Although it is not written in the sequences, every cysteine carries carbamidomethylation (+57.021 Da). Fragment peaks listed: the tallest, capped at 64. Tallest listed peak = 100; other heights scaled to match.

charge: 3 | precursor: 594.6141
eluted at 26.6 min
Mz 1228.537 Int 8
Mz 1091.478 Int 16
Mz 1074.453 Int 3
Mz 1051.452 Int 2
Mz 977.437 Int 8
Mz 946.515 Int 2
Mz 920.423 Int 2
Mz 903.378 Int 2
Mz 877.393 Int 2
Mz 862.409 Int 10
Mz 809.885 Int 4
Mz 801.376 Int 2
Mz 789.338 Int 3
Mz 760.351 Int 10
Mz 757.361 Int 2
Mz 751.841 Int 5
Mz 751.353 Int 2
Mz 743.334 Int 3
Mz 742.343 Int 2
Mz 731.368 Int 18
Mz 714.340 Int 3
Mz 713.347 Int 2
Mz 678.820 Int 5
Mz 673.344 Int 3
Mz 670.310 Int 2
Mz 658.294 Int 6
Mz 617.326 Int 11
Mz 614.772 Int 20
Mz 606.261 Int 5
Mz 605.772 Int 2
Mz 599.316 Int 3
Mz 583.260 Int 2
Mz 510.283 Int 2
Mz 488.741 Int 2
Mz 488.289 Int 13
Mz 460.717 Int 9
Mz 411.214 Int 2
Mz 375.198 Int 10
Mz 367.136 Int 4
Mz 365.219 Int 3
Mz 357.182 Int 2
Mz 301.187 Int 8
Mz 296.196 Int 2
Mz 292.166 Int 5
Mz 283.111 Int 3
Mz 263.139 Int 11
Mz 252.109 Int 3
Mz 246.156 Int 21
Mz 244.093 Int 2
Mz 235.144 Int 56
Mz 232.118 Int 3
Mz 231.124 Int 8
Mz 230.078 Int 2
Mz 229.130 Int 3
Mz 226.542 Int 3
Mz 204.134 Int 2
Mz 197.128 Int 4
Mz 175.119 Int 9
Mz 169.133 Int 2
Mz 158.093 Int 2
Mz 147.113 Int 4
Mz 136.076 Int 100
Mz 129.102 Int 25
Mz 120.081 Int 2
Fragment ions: 175.119 (y1), 246.156 (y2), 375.198 (y3), 617.326 (y5), 731.368 (y6), 862.409 (y7), 977.437 (y8), 1091.478 (y9), 1228.537 (y10), 614.772 (y10(2+)), 678.820 (y11(2+)), 760.351 (y12(2+)), 809.885 (y13(2+)), 263.139 (b2), 920.423 (b7), 460.717 (b7(2+)), 583.260 (b9(2+)), 158.093 (y1-NH3), 229.130 (y2-NH3), 599.316 (y5-H2O), 714.340 (y6-NH3), 1074.453 (y9-NH3), 605.772 (y10-H2O(2+)), 606.261 (y10-NH3(2+)), 670.310 (y11-NH3(2+)), 751.353 (y12-H2O(2+)), 751.841 (y12-NH3(2+)), 801.376 (y13-NH3(2+)), 673.344 (b5-H2O), 235.144 (a2), 230.078 (internal ND), 244.093 (internal NE), 252.109 (internal HN), 292.166 (internal YK), 367.136 (internal HND), 136.076 (imm(Y))
Call: YVYKHNDMNELEAR (99%)
Error: +0.1 ppm | Explained intensity: 77% | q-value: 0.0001 | Source protein: 8-amino-7-ketopelargonate synthase (Ferpe_1636, H9UDV1) | Residues: 149-162 | Species: Fervidobacterium pennivorans | Stretches of unproven order: E10-L11

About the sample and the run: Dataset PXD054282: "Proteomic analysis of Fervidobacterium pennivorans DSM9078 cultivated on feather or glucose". Taxonomy: Fervidobacterium pennivorans DSM 9078. Sample conditions: strain: DSM 9078; genome: CP003260. The protein sample was treated with trypsin for digestion. Acquisition instrument: Orbitrap Exploris 480.